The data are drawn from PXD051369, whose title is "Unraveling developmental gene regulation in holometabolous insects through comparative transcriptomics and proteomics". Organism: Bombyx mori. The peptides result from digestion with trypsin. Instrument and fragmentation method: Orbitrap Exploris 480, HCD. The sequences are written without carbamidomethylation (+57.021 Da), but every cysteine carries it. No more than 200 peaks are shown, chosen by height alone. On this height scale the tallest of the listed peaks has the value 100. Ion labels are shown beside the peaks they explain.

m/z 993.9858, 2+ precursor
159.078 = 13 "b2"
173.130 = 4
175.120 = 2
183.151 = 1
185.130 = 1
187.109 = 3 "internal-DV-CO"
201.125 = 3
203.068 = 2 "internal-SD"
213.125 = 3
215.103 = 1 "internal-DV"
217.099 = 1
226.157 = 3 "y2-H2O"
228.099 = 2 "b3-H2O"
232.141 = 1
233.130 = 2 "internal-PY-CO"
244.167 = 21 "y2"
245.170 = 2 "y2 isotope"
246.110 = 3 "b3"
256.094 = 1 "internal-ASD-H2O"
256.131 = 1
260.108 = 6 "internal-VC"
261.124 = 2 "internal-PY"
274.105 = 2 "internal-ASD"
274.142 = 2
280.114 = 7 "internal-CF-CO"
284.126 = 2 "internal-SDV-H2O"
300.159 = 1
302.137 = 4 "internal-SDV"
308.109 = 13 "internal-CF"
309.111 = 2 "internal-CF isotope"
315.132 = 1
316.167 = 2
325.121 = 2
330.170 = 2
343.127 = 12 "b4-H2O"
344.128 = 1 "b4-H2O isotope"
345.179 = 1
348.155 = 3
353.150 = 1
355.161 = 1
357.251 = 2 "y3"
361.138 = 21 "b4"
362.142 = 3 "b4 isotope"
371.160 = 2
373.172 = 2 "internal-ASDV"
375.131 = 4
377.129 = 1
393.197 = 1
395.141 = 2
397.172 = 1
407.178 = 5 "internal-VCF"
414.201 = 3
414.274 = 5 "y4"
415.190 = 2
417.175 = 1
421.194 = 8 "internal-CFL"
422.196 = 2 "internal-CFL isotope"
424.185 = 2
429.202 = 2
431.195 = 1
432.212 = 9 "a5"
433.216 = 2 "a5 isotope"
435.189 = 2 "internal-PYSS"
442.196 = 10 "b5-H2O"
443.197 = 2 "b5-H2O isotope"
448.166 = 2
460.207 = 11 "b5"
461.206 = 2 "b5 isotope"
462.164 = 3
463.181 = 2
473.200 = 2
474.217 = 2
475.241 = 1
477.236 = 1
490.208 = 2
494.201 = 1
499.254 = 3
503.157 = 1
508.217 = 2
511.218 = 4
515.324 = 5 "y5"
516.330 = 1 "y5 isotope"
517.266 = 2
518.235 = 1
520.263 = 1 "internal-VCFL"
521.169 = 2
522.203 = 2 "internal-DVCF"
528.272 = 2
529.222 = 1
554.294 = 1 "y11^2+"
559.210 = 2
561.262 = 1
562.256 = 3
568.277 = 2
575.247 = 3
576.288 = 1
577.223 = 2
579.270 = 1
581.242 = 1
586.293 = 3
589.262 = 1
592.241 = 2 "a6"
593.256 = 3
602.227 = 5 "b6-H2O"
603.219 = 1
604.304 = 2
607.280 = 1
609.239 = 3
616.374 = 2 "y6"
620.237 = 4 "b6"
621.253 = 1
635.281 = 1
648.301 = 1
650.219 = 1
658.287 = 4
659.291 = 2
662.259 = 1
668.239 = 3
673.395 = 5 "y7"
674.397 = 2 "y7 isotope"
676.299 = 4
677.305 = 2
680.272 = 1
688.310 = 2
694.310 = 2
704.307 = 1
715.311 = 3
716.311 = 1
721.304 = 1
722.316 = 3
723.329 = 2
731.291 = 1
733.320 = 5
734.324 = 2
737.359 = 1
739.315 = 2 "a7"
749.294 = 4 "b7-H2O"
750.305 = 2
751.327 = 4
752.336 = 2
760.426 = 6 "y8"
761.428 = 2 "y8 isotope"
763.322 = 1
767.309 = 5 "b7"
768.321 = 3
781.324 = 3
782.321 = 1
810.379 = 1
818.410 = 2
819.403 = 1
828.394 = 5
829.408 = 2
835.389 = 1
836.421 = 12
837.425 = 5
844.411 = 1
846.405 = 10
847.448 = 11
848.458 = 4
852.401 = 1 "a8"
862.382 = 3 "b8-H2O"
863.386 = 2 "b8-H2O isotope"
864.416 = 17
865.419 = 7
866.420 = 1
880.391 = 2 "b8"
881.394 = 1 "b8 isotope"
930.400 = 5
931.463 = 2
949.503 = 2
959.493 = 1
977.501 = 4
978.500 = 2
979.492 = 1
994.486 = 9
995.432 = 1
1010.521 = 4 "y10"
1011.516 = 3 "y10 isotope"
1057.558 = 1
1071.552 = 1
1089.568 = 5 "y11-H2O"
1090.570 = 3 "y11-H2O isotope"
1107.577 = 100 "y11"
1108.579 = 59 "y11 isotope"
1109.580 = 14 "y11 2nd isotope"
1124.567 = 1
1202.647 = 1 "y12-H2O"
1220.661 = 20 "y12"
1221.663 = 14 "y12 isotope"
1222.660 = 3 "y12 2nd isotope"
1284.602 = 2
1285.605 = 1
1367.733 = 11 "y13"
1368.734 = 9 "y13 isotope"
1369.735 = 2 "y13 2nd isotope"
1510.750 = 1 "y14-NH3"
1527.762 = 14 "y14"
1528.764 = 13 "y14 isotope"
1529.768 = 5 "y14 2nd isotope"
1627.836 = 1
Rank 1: SASDVCFLPYSSGTTGLPK
Confidence: confident
Mods: only the fixed ones | Elemental formula: C87H135N21O30S | Precursor mass error: +8.4 ppm | Explained intensity: 64% | Backbone bonds with an ion: 15 of 18 | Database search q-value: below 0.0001 | Protein: Luciferin 4-monooxygenase (101747041, A0A8R1WI92) | Location: 205-223 | Protein's organism: Bombyx mori | Observed mass: 1985.957 Da